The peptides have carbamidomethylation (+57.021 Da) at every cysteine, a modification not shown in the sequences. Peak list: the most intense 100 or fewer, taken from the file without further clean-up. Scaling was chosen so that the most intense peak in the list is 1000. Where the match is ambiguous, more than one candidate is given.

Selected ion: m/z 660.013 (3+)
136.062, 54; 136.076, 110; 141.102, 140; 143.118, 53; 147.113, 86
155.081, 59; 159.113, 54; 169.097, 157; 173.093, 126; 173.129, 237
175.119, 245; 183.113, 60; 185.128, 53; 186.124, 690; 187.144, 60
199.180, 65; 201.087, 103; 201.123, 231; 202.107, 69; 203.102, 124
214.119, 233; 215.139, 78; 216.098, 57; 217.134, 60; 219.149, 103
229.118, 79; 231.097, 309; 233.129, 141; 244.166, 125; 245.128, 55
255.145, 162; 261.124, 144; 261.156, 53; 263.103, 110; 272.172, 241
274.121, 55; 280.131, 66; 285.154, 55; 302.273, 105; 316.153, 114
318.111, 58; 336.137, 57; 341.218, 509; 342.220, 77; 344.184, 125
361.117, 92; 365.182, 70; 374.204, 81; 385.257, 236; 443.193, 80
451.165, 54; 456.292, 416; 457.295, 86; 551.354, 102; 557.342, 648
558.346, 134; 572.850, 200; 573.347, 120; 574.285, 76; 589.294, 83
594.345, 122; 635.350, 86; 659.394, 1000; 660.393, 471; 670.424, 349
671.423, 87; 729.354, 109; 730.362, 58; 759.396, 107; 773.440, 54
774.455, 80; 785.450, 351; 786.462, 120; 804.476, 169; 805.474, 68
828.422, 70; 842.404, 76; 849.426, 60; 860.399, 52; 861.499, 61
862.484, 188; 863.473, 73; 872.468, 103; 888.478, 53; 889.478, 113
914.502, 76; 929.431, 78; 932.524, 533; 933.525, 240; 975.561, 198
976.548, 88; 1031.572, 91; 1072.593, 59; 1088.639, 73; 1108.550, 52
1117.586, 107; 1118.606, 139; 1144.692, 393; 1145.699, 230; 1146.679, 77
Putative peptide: EAPYLTNASVFN[Deamidated]LTALPR 0.99
Modified residues: deamidation on N12
Elemental formula: C90H140N22O28
Theoretical neutral mass: 1977.0207 Da
Protein: Mercuric reductase A (Esi_0098_0083, D7G9I3)
Position in protein: 70-87
Taxon: Ectocarpus siliculosus
Neutral mass: 1977.017 Da
Ion assignments: 136.076 Y immonium; 173.093 a2; 175.119 y1; 201.087 b2; 255.145 y2-NH3; 272.172 y2; 280.131 b3-H2O; 374.204 PYL internal; 385.257 y3; 443.193 b4-H2O; 456.292 y4; 457.295 y4 isotope; 557.342 y5; 558.346 y5 isotope; 574.285 b5; 589.294 PYLTN internal; 670.424 y6; 671.423 y6 isotope; 785.450 y7; 842.404 b8-H2O; 889.478 y16 2+; 914.502 y8-H2O; 929.431 b9-H2O; 932.524 y8; 933.525 y8 isotope; 1118.606 y10

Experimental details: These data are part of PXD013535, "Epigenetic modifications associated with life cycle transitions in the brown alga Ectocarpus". The biological material was derived from Ectocarpus siliculosus. The sample: strain: Ec32; material: histones from isolated nuclei; extract: acid-extracted histones, SDS-PAGE gel band, protease digest. Protein digestion was performed with trypsin. Fragmentation: HCD; instrument: Q Exactive HF-X.